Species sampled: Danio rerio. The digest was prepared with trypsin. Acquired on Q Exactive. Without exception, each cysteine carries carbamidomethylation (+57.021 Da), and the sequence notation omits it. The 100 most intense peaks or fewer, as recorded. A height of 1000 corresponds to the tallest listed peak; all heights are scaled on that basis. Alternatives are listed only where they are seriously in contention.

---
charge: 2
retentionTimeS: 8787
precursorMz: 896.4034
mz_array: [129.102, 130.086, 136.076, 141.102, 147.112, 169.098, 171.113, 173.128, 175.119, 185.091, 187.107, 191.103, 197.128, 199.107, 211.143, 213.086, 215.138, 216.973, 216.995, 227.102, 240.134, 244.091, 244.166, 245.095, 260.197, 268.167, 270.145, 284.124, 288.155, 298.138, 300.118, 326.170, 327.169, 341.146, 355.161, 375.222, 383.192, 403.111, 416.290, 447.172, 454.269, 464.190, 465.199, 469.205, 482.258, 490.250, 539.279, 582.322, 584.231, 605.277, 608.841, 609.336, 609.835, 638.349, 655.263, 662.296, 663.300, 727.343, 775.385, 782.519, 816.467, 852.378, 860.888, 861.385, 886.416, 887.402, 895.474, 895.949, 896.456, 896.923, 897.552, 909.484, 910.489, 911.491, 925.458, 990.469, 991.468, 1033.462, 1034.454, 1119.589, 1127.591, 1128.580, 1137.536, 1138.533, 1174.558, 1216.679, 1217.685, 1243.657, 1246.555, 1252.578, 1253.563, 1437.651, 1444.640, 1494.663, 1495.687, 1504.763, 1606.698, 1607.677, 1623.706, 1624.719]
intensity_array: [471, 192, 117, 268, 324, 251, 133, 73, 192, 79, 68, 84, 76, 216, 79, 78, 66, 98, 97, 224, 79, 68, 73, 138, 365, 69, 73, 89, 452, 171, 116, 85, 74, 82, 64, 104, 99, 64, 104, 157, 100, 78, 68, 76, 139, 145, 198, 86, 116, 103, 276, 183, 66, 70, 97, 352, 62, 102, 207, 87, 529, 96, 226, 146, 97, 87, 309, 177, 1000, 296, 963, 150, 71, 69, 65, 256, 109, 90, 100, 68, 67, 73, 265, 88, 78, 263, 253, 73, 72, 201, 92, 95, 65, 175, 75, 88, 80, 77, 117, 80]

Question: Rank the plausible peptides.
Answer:
1. APEGGQDFSQLGDDDLK (prob. 0.99)

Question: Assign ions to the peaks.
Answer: 129.102 [y1-H2O]; 130.086 [y1-NH3]; 141.102 [a2]; 147.112 [y1]; 169.098 [b2]; 244.091 [internal-EGG]; 260.197 [y2]; 270.145 [a3]; 284.124 [internal-PEG]; 298.138 [b3]; 341.146 [internal-PEGG]; 355.161 [b4]; 375.222 [y3]; 403.111 [internal-GDDD]; 469.205 [internal-PEGGQ]; 490.250 [y4]; 584.231 [internal-PEGGQD]; 605.277 [y5]; 655.263 [b7]; 662.296 [y6]; 663.300 [y6 isotope]; 775.385 [y7]; 852.378 [y16-NH3 2+]; 860.888 [y16 2+]; 861.385 [y16 2+ isotope]; 886.416 [y8-NH3]; 887.402 [precursor-H2O 2+]; 990.469 [y9]; 991.468 [y9 isotope]; 1137.536 [y10]; 1138.533 [y10 isotope]; 1252.578 [y11]; 1437.651 [y13]; 1494.663 [y14]; 1606.698 [y15-NH3]; 1623.706 [y15]; 1624.719 [y15 isotope]